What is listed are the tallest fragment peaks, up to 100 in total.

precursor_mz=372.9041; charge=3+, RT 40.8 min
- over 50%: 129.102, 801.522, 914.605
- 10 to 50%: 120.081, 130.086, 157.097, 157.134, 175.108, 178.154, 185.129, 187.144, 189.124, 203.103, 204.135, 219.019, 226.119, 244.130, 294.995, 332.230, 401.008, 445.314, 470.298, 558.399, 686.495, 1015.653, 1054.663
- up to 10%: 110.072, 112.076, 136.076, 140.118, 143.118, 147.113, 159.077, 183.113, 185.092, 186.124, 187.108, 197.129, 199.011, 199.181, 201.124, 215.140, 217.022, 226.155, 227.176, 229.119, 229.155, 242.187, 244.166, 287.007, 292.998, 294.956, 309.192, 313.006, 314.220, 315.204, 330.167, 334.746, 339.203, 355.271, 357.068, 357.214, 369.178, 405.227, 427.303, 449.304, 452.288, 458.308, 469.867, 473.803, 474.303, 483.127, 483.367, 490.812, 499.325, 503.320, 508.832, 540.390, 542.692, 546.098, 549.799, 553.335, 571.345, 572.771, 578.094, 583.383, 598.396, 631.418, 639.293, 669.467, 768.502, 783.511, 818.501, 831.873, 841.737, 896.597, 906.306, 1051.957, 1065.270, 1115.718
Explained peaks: 147.113 -> y1 +K, 204.135 -> y2 +G, 332.230 -> y3 +K, 445.314 -> y4 +L, 558.399 -> y5 +L, 686.495 -> y6 +K, 801.522 -> y7 +D, 914.605 -> y8 +L, 1015.653 -> y9 +T, 203.103 -> b2 +TT, 129.102 -> y1-H2O, 130.086 -> y1-NH3, 186.124 -> y2-H2O, 187.108 -> y2-NH3, 314.220 -> y3-H2O, 315.204 -> y3-NH3, 427.303 -> y4-H2O, 669.467 -> y6-NH3, 783.511 -> y7-H2O, 896.597 -> y8-H2O, 499.325 -> y9-H2O^2+, 185.092 -> b2-H2O, 175.108 -> a2, 187.144 -> internal TL-CO, 197.129 -> internal TL-H2O, 199.181 -> internal LL-CO, 201.124 -> internal LD-CO, 215.140 -> internal TL, 227.176 -> internal LL, 229.119 -> internal LD, 242.187 -> internal KL, 244.130 -> internal DK, 330.167 -> internal TLD, 355.271 -> internal KLL, 357.214 -> internal LDK, 470.298 -> internal LDKL, 483.367 -> internal KLLK
Call: TTLDKLLKGK (high, 99%)
Mods: none
Elemental formula: C50H93N13O15
Monoisotopic mass: 1115.6914 Da
Share of listed intensity explained: 66%
Measured neutral mass: 1115.690 Da

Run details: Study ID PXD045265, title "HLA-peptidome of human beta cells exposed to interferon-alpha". This one is from Homo sapiens. Recorded for this sample: strain: ECN90 beta-cell line; material: pancreatic beta cells; treatment: interferon-alpha; fraction: even HPLC fractions pool. Enzyme field: none; sample not digested. Acquired on Q Exactive HF.